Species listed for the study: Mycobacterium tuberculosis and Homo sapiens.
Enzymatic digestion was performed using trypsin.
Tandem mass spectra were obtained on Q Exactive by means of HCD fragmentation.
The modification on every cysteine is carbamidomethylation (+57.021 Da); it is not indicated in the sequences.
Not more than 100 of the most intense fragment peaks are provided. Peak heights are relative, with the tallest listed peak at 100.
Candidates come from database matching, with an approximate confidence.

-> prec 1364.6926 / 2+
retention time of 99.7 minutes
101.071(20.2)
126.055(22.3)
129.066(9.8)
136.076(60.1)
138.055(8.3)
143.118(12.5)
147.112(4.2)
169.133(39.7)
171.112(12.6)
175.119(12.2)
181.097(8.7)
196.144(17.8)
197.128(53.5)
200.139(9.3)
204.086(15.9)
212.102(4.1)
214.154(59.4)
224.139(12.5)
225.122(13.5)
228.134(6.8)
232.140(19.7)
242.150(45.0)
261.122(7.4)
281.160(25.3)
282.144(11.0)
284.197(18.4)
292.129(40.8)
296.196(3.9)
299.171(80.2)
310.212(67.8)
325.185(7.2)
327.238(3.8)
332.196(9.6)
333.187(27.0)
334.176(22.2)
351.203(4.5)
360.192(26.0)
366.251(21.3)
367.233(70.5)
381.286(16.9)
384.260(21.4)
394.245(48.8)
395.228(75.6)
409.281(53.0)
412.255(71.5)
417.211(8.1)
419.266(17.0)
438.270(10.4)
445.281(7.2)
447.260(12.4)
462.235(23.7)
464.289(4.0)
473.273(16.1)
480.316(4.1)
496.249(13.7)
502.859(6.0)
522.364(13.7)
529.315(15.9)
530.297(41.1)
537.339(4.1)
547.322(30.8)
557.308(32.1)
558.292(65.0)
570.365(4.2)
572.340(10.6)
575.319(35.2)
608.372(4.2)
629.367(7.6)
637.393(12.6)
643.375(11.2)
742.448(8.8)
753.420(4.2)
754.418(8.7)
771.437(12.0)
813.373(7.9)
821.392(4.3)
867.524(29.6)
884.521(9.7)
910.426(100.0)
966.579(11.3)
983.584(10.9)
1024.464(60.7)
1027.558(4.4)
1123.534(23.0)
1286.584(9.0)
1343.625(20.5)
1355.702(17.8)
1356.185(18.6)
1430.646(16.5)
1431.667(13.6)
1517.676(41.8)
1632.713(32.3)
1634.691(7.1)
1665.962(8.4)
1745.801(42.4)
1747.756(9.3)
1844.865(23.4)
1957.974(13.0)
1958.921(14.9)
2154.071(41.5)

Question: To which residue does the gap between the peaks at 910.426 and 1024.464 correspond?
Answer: A residue mass of 114.043, that of asparagine (N), matches the observed gap of 114.038.

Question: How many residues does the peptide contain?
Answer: It has 23 residues.

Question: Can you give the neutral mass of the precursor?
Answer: Applying (m/z − 1.00728) × 2 yields 2727.371 Da.

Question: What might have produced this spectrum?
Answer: QIGLYPVLVIDSSGYVNPN(hexnac)YTGR (0.90)

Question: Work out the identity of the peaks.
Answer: y6 = 910.426, b3 = 299.171, b4-17 = 395.228, b4 = 412.255, PVL internal = 310.212, b5-17 = 558.292, y7 = 1024.464, Y immonium = 136.076, a2 = 214.154, PV internal = 197.128, PVLV internal = 409.281, b4-18 = 394.245, b2 = 242.150, y14 = 1745.801, y12 = 1517.676, y18 = 2154.071, PV-28 internal = 169.133, b5 = 575.319, y13 = 1632.713, b5-18 = 557.308, a5 = 547.322, y3 = 333.187, YPV internal = 360.192, b3-18 = 281.160, y15 = 1844.865, y8 = 1123.534, GLY internal = 334.176, a4 = 384.260, y10 = 1343.625, a1 = 101.071, y2 = 232.140, precursor-17^2+ = 1356.185, IGL internal = 284.197, precursor-18^2+ = 1355.702, y11 = 1430.646, LYPV internal = 473.273, y4 = 496.249, PVLVI internal = 522.364, b2-17 = 225.122, PVLVID internal = 637.393, IG internal = 171.112, IG-28 internal = 143.118, b2-18 = 224.139, IGLY internal = 447.260, y1 = 175.119, b7 = 771.437, b3-17 = 282.144, b9 = 983.584, b8 = 884.521, y9 = 1286.584, b7-17 = 754.418, y5 = 813.373, YP internal = 261.122, b7-18 = 753.420, NP internal = 212.102

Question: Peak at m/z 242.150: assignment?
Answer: m/z 242.150 is labelled b2, which refers to the first 2 residues (QI), charge 1+.

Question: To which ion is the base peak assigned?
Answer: m/z 910.426 represents y6, namely the last 6 residues (PNYTGR), charge 1+.